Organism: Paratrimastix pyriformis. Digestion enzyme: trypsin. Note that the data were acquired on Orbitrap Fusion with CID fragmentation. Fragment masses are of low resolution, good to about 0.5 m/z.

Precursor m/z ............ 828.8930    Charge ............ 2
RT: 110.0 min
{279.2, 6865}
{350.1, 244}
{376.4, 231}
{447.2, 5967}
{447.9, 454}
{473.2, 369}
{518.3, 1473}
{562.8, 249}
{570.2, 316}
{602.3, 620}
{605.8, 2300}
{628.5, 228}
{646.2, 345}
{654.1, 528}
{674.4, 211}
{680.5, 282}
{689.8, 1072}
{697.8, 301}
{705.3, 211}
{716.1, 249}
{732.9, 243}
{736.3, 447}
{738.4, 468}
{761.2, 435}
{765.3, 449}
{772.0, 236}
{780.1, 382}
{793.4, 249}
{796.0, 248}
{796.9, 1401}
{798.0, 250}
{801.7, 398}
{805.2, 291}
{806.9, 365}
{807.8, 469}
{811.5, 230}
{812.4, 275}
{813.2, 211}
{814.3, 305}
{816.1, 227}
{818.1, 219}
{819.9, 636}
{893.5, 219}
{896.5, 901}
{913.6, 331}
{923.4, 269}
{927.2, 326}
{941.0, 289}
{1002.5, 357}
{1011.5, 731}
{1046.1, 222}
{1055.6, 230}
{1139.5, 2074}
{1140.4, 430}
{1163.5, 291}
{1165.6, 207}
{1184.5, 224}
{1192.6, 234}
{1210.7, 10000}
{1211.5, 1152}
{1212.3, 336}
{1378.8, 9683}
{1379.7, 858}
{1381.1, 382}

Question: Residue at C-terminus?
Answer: Residue: tyrosine (Y).

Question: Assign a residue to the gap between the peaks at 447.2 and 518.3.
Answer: The gap equals 71.1 and corresponds to alanine (A), which has a residue mass of 71.0.

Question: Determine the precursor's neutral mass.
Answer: 1655.771 Da, the result of (m/z minus 1.00728) times 2.

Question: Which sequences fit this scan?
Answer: (tmt)-TAAEYMDQAPAPY [secure]

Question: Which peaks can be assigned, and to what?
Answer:
y2 279.2
y3 350.1
y4 447.2
b3 473.2
y5 518.3
b4 602.3
b6 896.5
b7 1011.5
y9 1055.6
b8 1139.5
b8 iso1 1140.4
y10 1184.5
b9-H2O 1192.6
b9 1210.7
b11 1378.8
b11 iso1 1379.7

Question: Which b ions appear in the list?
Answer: b3, b4, b6, b7, b8, b9 and b11.

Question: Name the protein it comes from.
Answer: Poly [ADP-ribose] polymerase (PAPYR_5894, A0ABQ8UHS5), residues 462 to 474.

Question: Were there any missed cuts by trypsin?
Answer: No.

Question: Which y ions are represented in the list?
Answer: y2, y3, y4, y5, y9 and y10.